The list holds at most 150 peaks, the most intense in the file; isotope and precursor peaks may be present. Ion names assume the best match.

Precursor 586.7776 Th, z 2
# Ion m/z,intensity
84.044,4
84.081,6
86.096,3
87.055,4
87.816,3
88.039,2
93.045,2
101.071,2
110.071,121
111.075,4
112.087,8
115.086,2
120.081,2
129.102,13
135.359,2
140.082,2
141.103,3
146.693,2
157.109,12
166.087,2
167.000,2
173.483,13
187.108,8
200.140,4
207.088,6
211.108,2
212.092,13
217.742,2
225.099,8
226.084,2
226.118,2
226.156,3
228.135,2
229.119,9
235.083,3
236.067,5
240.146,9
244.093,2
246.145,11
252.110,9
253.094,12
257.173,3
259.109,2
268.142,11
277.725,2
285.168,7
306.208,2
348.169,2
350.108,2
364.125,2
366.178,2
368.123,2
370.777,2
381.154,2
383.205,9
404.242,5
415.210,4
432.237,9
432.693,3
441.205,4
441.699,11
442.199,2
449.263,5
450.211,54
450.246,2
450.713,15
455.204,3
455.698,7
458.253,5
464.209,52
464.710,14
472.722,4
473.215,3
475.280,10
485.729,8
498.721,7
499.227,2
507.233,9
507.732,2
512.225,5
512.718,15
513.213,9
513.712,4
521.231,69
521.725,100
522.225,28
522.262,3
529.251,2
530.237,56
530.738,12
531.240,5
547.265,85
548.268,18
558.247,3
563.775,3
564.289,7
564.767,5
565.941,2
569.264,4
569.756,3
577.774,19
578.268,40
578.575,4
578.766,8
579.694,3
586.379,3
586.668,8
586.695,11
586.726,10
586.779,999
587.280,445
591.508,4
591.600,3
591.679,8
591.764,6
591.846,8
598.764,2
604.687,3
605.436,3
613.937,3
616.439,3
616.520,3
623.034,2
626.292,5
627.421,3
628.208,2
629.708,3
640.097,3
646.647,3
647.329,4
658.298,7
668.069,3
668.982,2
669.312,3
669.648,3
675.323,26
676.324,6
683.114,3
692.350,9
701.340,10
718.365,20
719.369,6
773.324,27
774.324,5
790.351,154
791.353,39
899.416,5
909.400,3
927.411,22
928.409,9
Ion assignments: {"246.145": "y2+ +NL", "383.205": "y3+ +H", "626.292": "y5+ +QD", "285.168": "b2+ +RQ", "432.237": "b3+ +F", "547.265": "b4+ +D", "675.323": "b5+ +Q", "790.351": "b6+ +D", "927.411": "b7+ +H", "464.209": "b7++", "521.231": "b8++ +N", "228.135": "y2-H2O+", "229.119": "y2-NH3+", "366.178": "y3-NH3+", "268.142": "b2-NH3+", "415.210": "b3-NH3+", "529.251": "b4-H2O+", "530.237": "b4-NH3+", "658.298": "b5-NH3+", "773.324": "b6-NH3+", "909.400": "b7-H2O+", "455.204": "b7-H2O++", "455.698": "b7-NH3++", "512.225": "b8-H2O++", "512.718": "b8-NH3++", "257.173": "a2+", "404.242": "a3+", "647.329": "a5+", "899.416": "a7+", "577.774": "parent-H2O++", "578.268": "parent-NH3++", "586.779": "parent++", "225.099": "int. DH-CO", "244.093": "int. DQ", "252.110": "int. HN", "253.094": "int. DH", "381.154": "int. QDH", "84.044": "immonium Q-NH3", "86.096": "immonium L/I", "87.055": "immonium N", "88.039": "immonium D", "101.071": "immonium Q", "110.071": "immonium H", "112.087": "immonium R-NH3", "120.081": "immonium F", "111.075": "immonium H M+1", "464.710": "b7++ M+1", "531.240": "b4-NH3+ M+1", "548.268": "b4+ M+1", "578.766": "parent-NH3++ M+1", "587.280": "parent++ M+1", "676.324": "b5+ M+1", "774.324": "b6-NH3+ M+1", "791.353": "b6+ M+1", "928.409": "b7+ M+1"}
Shortlist:
* RQFDQDHNL (0.99)
Mods: none | Calculated monoisotopic mass: 1171.5370 Da | Taxon: Homo sapiens | Neutral mass: 1171.541 Da | Residues the ladder does not order: R1-Q2

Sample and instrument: The sample originates from Homo sapiens. Recorded for this sample: run type: fraction series; strain: SK-N-MC expressing HLA-A*02:01; material: cells; health: Ewing sarcoma; treatment: interferon gamma; dose: 100 IU/mL; time: 24 h; extract: HLA class I peptides (bb7.2 immunoprecipitation); fraction: 2. The analysis was done without digesting the sample with a protease. MS instrument: Orbitrap Fusion | fragmentation: HCD.